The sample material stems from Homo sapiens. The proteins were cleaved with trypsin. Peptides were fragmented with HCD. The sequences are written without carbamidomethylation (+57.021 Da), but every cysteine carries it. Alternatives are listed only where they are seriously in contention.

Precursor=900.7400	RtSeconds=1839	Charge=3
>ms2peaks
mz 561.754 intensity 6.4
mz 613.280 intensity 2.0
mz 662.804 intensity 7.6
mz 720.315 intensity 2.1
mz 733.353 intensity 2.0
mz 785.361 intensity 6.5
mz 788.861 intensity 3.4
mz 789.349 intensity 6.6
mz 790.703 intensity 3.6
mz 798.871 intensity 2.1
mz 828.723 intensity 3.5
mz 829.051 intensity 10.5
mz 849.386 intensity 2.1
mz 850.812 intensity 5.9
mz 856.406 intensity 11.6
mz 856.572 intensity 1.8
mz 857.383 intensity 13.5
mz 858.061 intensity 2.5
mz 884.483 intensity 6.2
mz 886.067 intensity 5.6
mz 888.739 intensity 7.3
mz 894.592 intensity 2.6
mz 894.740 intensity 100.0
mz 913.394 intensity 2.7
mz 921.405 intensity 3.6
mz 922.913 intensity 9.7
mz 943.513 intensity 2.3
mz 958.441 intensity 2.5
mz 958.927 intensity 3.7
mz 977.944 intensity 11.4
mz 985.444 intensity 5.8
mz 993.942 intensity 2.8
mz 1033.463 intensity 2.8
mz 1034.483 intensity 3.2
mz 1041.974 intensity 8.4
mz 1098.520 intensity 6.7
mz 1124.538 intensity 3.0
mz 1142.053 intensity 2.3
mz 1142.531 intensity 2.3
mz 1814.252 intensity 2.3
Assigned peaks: 613.280 y5; 785.361 y7; 856.406 y8; 985.444 y9; 561.754 y10 2+; 662.804 y12 2+; 720.315 y13 2+; 857.383 y15 2+; 921.405 y16 2+; 977.944 y17 2+; 1041.974 y18 2+; 1098.520 y19 2+; 1142.053 y20 2+; 790.703 y21 3+; 828.723 y22 3+; 1124.538 b10; 922.913 b16 2+; 958.441 b17 2+; 993.942 b18 2+; 1033.463 y18-NH3 2+; 849.386 b15-H2O 2+; 894.740 prec-H2O 3+
Candidate: ESNSSLQLQHHDTTHEAATYGSMR
Match confidence: high, 99%
Chemical formula: C110H170N36O42S; Calculated mass: 2699.1994 Da; Precursor mass error: -0.5 ppm; Intensity explained: 75%; Source protein: BTB/POZ domain-containing protein KCTD3 (KCTD3, Q9Y597); Residues: 625-648